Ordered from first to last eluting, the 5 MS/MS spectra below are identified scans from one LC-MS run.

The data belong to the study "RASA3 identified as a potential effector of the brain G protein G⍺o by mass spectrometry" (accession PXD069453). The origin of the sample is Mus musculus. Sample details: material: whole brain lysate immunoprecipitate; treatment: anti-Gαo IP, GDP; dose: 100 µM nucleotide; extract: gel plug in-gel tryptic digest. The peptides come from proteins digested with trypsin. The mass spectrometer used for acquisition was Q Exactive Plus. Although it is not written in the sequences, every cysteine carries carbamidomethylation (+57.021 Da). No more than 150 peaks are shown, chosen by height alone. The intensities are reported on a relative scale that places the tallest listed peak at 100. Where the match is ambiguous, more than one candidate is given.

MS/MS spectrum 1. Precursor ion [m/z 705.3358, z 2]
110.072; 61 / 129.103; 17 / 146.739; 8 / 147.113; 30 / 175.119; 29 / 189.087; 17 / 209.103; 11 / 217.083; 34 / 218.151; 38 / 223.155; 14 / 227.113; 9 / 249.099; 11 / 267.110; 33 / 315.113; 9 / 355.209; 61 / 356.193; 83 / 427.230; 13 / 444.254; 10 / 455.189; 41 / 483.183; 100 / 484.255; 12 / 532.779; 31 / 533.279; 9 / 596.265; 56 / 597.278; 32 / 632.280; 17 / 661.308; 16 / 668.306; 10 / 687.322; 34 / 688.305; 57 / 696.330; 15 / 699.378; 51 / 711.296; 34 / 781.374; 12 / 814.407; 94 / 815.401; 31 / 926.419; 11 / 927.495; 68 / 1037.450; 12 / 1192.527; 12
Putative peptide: SEEHIDSKEHAK, very strong
Monoisotopic mass: 1408.6583 Da; Bond coverage: 9 of 11; Order not shown by the fragments: S1-E2, S7-K8
Interpreted peaks:
b4	483.183
y7	814.407
y8	927.495
imm. H	110.072
y3	355.209
b5	596.265
y6	699.378
a4	455.189
y2	218.151
b2	217.083
b6	711.296
EH internal	267.110
y9++	532.779
y1	147.113
a2	189.087
b11++	632.280
y1-H2O	129.103
prec-H2O++	696.330
b9-H2O	1037.450
b10	1192.527
y4	484.255
HA internal	209.103
EH-H2O internal	249.099
b8	926.419
y9++ isotope	533.279

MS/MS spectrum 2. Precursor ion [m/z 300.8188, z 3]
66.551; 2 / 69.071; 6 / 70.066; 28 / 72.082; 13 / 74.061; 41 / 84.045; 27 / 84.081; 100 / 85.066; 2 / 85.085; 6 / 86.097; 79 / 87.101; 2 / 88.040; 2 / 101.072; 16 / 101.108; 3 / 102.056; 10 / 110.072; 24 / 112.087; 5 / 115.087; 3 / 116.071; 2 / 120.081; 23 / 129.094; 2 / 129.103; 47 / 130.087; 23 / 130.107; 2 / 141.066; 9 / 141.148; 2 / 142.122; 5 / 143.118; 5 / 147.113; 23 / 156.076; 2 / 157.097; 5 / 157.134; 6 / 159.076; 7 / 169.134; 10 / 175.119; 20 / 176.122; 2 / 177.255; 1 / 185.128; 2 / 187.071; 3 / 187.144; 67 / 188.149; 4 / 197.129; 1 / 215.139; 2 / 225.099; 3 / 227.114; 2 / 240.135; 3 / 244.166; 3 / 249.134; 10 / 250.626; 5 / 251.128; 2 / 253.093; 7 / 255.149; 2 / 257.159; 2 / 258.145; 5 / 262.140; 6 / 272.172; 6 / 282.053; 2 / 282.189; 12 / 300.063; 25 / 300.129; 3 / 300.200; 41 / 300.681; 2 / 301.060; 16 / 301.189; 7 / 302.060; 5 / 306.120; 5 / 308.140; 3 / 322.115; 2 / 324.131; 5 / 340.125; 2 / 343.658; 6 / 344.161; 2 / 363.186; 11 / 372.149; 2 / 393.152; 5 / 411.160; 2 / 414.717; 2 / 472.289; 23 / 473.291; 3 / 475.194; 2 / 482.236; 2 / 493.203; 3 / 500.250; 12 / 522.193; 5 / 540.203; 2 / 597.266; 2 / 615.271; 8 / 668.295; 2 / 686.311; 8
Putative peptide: TIADHSEK, very strong
Monoisotopic mass: 899.4349 Da; Bond coverage: 5 of 7; Order not shown by the fragments: T1-I2, S6-E7
Interpreted peaks:
imm. K-NH3	84.081
imm. L/I	86.097
a2	187.144
y1-H2O	129.103
y1++	74.061
imm. E-H2O	84.045
imm. H	110.072
y1-NH3	130.087
y1	147.113
y4	500.250
y3	363.186
imm. E	102.056
y6	686.311
y5	615.271
DH internal	253.093
AD-CO internal	159.076
y6++	343.658
IA-CO internal	157.134
imm. K-NH3 isotope	85.085
ADH internal	324.131
y2-H2O	258.145
y4++	250.626
a2 isotope	188.149
HS internal	225.099
imm. K	101.108
y5++	308.140
AD internal	187.071
y4-H2O	482.236
imm. D	88.040
imm. L/I isotope	87.101
IA internal	185.128
y6++ isotope	344.161
ADHS internal	411.160
y5-H2O	597.266
y6-H2O	668.295
DHS internal	340.125
y1-H2O isotope	130.107
DHS-H2O internal	322.115
y4++ isotope	251.128
b2	215.139
b2-H2O	197.129

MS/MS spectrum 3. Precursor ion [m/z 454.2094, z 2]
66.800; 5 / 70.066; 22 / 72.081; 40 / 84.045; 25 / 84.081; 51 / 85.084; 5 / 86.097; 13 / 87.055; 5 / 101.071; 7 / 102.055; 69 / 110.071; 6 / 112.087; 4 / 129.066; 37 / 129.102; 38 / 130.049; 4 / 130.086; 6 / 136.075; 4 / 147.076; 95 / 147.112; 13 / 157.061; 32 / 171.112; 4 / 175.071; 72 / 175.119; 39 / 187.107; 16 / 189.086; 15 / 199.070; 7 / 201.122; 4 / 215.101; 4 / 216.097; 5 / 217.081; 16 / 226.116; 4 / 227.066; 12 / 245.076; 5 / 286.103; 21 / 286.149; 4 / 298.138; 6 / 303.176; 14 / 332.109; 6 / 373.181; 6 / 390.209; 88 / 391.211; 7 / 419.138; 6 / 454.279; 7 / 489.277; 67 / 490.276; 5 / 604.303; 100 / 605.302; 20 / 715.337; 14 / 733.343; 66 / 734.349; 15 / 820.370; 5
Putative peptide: SSEDVSQR, very strong
Monoisotopic mass: 906.4043 Da; Bond coverage: 7 of 7; Order not shown by the fragments: none
Interpreted peaks:
y5	604.303
a2	147.076
y3	390.209
b2	175.071
imm. E	102.055
y4	489.277
y6	733.343
imm. V	72.081
y1	175.119
b2-H2O	157.061
imm. E-H2O	84.045
b3-H2O	286.103
y5 isotope	605.302
SE internal	217.081
VS internal	187.107
SE-CO internal	189.086
y6 isotope	734.349
y2	303.176
y6-H2O	715.337
ED-H2O internal	227.066
y3 isotope	391.211
SE-H2O internal	199.070
imm. Q	101.071
SED internal	332.109
b4	419.138
y3-NH3	373.181
y4 isotope	490.276
ED internal	245.076
SQ internal	216.097
y7	820.370
y2-NH3	286.149
imm. R-NH3	112.087
DV internal	215.101

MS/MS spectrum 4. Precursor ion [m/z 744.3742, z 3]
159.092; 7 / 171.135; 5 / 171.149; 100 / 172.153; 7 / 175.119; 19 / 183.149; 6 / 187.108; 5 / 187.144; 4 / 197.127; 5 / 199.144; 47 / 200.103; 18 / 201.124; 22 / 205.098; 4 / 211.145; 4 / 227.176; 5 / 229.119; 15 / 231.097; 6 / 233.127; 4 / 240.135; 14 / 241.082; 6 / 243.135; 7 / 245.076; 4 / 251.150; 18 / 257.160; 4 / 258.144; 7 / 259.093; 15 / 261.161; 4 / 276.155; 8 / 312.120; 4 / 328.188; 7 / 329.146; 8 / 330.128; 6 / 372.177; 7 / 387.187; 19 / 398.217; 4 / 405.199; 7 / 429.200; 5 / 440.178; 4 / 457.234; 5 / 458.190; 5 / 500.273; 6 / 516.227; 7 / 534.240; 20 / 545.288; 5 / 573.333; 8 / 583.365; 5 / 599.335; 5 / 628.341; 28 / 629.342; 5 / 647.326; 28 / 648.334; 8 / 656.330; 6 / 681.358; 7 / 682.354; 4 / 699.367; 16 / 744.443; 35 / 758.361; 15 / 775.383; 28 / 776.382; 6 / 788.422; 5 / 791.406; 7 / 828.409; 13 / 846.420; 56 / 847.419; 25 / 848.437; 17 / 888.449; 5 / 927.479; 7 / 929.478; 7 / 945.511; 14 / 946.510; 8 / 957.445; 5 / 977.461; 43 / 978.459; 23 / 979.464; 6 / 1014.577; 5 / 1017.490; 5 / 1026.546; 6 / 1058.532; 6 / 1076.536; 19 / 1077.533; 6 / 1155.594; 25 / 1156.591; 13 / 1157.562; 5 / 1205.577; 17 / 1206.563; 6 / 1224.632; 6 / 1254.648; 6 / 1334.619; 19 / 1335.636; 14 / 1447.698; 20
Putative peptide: VVEEAQKLEEVMAQLEEEK, very strong
Monoisotopic mass: 2230.1039 Da; Bond coverage: 15 of 18; Order not shown by the fragments: A5-Q6, E18-K19
Interpreted peaks:
a2	171.149
y7	846.420
b2	199.144
y8	977.461
y5	647.326
y6	775.383
b10	1155.594
y7 isotope	847.419
y8 isotope	978.459
VE-CO internal	201.124
y12	1447.698
y4	534.240
y9	1076.536
y11	1334.619
y3-H2O	387.187
AQ internal	200.103
y10	1205.577
EE internal	259.093
VE internal	229.119
y6-NH3	758.361
y7-H2O	828.409
b10 isotope	1156.591
y2	276.155
EAQ internal	329.146
y5 isotope	648.334
a2 isotope	172.153
b3	328.188
LEE internal	372.177
y2-H2O	258.144
LE internal	243.135
y4-H2O	516.227
y3	405.199
y9-H2O	1058.532
y6 isotope	776.382
y8 2nd isotope	979.464
EE-CO internal	231.097
KLEE internal	500.273
b11	1254.648
EE-H2O internal	241.082
b9	1026.546
EEA internal	330.128
b6	656.330
y9 isotope	1077.533
b4	457.234
VEEA internal	429.200
EEAQ internal	458.190
EEA-H2O internal	312.120
QK internal	257.160

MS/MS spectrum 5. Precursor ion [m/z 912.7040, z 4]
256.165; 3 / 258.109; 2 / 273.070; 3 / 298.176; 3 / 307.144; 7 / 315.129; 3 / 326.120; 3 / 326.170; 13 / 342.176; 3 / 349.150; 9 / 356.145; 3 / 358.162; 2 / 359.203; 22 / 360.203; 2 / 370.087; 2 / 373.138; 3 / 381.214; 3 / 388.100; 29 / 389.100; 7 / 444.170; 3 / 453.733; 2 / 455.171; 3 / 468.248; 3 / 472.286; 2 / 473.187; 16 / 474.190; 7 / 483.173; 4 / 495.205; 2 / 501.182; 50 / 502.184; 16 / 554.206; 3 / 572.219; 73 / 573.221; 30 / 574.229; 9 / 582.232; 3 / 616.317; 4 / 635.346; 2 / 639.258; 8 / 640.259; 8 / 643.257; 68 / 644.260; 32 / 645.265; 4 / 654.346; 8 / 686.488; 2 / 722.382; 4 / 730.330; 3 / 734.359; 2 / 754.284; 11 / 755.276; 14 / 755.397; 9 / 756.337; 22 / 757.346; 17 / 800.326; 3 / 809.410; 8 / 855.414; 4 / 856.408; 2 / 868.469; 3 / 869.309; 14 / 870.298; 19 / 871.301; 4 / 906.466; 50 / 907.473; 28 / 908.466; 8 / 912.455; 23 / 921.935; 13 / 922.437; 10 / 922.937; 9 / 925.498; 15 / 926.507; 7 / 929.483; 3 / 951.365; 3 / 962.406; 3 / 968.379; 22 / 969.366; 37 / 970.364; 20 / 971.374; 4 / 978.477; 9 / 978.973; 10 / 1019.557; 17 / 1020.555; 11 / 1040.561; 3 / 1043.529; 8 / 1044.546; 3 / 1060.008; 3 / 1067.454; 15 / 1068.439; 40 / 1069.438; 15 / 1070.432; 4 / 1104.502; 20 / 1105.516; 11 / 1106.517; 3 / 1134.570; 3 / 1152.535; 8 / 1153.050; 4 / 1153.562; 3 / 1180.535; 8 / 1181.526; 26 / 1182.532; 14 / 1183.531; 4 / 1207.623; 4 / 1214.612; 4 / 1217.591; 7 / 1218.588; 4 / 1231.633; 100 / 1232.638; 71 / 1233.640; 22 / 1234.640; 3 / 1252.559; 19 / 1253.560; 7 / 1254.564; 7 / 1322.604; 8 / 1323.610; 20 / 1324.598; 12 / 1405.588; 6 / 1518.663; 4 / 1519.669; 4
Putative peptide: SVKVEKEENPEESIEDIYANIPDLPSSYIPSR, strong
Monoisotopic mass: 3646.7890 Da; Bond coverage: 15 of 31; Order not shown by the fragments: S1-E8, P10-D16, A19-N20, P30-R32
Interpreted peaks:
y11	1231.633
y11 isotope	1232.638
y8	906.466
y8 isotope	907.473
y3	359.203
y11 2nd isotope	1233.640
y9	1019.557
IPD internal	326.170
b16++	921.935
y9 isotope	1020.555
b16++ isotope	922.437
b17++ isotope	978.973
YAN internal	349.150
b16++ 2nd isotope	922.937
b17++	978.477
b9	1043.529
y7	809.410
b20++	1152.535
y6	722.382
y11++	616.317
b15-H2O++	855.414
y11-NH3	1214.612
b3-NH3	298.176
y3-NH3	342.176
y10	1134.570
b18++	1060.008
y11 3rd isotope	1234.640
PEE internal	356.145
EEN internal	373.138
b8	929.483
y4	472.286
y8++	453.733
y5	635.346
IED internal	358.162
b13-H2O++	734.359